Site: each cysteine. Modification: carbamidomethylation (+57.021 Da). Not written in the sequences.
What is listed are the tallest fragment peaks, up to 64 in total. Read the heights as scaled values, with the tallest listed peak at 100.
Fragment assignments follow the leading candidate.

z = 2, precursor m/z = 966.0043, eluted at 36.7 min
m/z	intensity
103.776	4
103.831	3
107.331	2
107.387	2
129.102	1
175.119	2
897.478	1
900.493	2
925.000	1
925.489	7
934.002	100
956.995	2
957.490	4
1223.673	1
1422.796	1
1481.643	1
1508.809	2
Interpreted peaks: y1 = 175.119 | b7 = 897.478 | precursor-CH4SO++ = 934.002 | precursor-H2O++ = 956.995 | precursor-NH3++ = 957.490 | b11 = 1223.673 | b14 = 1508.809
Best hit: RQLLQEEVGAVGVETM(ox)R
Certainty: 90%
Modifications: oxidation on M16
Chemical formula: C80H139N25O28S
Monoisotopic mass: 1929.9942 Da
Intensity explained: 82%
Backbone bonds with an ion: 4 of 16
Protein match: Probable D-lactate dehydrogenase, mitochondrial (LDHD, Q86WU2)
Species: Homo sapiens
Measured neutral mass: 1929.994 Da

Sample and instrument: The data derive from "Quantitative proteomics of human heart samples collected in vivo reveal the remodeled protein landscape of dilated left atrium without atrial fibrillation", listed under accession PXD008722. The sample is from Homo sapiens. Experimental condition: material: right atrium biopsy; clinical group: mitral valve regurgitation; fraction: 2. The proteins had been digested by trypsin. Data were collected with HCD fragmentation on Q Exactive.